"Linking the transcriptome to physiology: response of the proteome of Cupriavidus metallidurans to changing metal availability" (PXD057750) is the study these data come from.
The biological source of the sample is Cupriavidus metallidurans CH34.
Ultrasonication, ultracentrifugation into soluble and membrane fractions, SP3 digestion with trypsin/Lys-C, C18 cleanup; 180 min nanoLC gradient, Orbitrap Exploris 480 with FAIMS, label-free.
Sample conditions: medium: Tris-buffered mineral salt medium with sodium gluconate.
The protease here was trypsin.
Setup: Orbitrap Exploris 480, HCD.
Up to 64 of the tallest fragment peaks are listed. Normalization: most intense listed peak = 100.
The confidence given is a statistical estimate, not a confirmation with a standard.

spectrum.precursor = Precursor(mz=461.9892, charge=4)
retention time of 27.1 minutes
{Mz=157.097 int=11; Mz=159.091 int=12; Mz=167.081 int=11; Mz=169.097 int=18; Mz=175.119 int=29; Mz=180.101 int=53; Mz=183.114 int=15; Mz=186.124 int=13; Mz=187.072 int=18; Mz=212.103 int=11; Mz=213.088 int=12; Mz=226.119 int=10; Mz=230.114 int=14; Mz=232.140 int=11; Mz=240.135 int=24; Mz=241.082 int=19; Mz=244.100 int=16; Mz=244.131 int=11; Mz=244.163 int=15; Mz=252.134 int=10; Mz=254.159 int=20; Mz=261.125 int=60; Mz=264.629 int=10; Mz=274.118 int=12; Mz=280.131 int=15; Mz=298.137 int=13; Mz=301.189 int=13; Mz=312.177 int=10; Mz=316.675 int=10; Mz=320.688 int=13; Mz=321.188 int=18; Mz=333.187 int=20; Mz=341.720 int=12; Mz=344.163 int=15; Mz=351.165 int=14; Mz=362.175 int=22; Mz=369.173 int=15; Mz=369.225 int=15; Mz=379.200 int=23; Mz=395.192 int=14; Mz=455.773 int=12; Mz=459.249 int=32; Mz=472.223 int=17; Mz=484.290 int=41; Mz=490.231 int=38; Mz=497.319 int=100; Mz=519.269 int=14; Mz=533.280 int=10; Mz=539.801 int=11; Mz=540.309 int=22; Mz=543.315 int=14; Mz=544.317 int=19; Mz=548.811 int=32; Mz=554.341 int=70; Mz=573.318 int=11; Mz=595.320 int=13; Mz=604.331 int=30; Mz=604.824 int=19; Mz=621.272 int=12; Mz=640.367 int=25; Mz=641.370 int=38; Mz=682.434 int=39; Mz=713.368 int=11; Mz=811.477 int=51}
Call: IM[+15.9949]TQMQEGVEK[+57.0215]PRPK 60%; IM[+15.9949]TQMQEGVEKPRPK[+57.0215] 10%
The peaks do not settle the modification site.
Marked peaks (first sequence): 244.163 (y2) | 261.125 (b2) | 341.720 (y5^2) | 344.163 (b3-H2O) | 362.175 (b3) | 455.773 (y7^2) | 472.223 (b4-H2O) | 484.290 (y8^2) | 490.231 (b4) | 497.319 (y4) | 539.801 (y9-H2O^2) | 548.811 (y9^2) | 604.331 (y10-NH3^2) | 621.272 (b5) | 682.434 (y5) | 811.477 (y6)